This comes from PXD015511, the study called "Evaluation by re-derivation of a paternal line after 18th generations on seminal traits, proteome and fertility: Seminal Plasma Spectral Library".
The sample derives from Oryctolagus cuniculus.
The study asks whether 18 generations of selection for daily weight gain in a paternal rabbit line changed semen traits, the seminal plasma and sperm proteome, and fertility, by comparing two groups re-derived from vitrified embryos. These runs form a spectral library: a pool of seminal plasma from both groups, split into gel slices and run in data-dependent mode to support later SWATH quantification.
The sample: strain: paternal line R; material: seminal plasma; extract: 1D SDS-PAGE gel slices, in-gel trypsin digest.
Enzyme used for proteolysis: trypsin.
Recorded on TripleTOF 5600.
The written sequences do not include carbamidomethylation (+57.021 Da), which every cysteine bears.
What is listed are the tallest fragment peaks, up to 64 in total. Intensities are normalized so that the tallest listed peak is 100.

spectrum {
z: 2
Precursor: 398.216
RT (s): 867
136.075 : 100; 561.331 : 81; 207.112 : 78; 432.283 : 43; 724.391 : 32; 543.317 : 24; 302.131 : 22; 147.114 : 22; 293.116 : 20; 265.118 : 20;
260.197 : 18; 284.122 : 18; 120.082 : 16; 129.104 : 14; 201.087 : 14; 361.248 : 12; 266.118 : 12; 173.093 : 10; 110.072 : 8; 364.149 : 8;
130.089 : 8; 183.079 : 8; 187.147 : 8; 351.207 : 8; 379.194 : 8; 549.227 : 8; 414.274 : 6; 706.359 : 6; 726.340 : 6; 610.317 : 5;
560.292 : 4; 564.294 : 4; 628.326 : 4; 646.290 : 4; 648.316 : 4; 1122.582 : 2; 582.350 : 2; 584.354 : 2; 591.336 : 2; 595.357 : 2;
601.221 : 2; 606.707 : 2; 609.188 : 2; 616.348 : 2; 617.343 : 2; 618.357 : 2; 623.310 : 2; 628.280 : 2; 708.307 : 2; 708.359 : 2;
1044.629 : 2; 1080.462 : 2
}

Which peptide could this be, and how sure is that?
  AYEATLK 99%

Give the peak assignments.
136.075 [imm(Y)] | 561.331 [y5] | 207.112 [a2] | 432.283 [y4] | 724.391 [y6] | 543.317 [y5-18] | 147.114 [y1] | 293.116 [int YE] | 265.118 [int YE-28] | 260.197 [y2] | 129.104 [y1-18] | 201.087 [int EA] | 361.248 [y3] | 173.093 [int AT] | 364.149 [b3] | 414.274 [y4-18]

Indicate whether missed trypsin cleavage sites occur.
Missed cleavages: none.

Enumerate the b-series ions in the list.
b3.